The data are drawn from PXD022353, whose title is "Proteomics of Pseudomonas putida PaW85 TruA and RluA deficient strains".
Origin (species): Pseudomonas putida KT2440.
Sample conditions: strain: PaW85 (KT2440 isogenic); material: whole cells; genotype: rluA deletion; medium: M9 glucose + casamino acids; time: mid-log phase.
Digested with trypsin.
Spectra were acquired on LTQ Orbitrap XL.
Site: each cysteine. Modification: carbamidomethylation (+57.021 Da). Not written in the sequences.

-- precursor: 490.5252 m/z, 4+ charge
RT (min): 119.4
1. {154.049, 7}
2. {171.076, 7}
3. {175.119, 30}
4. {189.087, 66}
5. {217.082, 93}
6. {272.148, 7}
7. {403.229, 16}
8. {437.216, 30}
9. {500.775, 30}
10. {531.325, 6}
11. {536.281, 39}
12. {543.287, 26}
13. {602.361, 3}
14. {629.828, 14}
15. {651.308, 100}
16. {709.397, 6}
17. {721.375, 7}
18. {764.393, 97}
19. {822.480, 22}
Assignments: [(175.12, "y1"), (403.23, "y3"), (531.33, "y4"), (602.36, "y5"), (500.78, "y9++"), (709.40, "b7"), (822.48, "b8"), (629.83, "b12++")]
Top candidate: (-17.03)-QLRGASLLHPSDVAKVER (confidence 0.90)
Mods: cyclisation to pyroglutamate on the N-terminus
Chemical formula: C85H143N27O26
Error: +1.0 ppm
Cleavages seen: 8 of 17
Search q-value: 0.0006
Protein: Large ribosomal subunit protein bL35 (rpmI, Q88K25)
Residues: 42-59